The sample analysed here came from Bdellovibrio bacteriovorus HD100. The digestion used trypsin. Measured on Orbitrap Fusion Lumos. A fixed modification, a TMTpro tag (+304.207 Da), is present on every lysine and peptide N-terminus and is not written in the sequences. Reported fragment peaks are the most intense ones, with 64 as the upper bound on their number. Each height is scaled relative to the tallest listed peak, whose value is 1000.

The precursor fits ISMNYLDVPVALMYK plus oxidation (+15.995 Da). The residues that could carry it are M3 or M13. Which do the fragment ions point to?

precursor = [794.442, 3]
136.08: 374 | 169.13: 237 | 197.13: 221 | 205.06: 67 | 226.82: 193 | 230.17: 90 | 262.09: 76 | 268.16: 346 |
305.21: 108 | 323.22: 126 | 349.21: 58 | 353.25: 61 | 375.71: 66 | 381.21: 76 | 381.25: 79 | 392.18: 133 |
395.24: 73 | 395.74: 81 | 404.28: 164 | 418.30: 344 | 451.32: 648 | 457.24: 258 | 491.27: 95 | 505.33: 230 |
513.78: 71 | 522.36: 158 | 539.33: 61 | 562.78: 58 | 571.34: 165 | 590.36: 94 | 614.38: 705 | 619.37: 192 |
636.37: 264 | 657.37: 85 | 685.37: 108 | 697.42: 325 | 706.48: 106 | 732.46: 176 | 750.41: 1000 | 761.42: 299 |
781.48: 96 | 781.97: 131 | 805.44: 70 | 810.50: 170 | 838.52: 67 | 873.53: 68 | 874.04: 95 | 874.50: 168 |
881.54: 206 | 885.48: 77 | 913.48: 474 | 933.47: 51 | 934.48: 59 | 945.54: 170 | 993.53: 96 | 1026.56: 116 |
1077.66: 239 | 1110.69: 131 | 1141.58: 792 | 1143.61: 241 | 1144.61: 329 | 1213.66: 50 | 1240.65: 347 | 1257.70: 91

b4 at 750.41, b5 at 913.48 and b7 at 1141.58 will fit M13 but will not fit M3. With the modification at M13, the peptide reads ISMNYLDVPVALM(+15.99)YK.

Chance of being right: 99%
Ion assignments:
m/z 750.41: b4
m/z 1141.58: b7
m/z 614.38: y2
m/z 451.32: y1
m/z 913.48: b5
m/z 136.08: Y immonium
m/z 1240.65: b8
m/z 268.16: int(PVA)
m/z 418.30: b1
m/z 697.42: y3-CH4SO
m/z 761.42: y3
m/z 636.37: b3
m/z 1077.66: y7-CH4SO
m/z 169.13: int(VP-CO)
m/z 505.33: b2
m/z 197.13: int(VP)
m/z 881.54: y5-CH4SO
m/z 945.54: y5
m/z 810.50: y4-CH4SO
m/z 874.50: y4
m/z 571.34: y7^2
m/z 392.18: int(YLD)
m/z 1026.56: b6
m/z 305.21: whole tag
m/z 381.25: int(PVAL)
m/z 885.48: a5
m/z 381.21: y3^2
m/z 539.33: y7-CH4SO^2
m/z 349.21: y3-CH4SO^2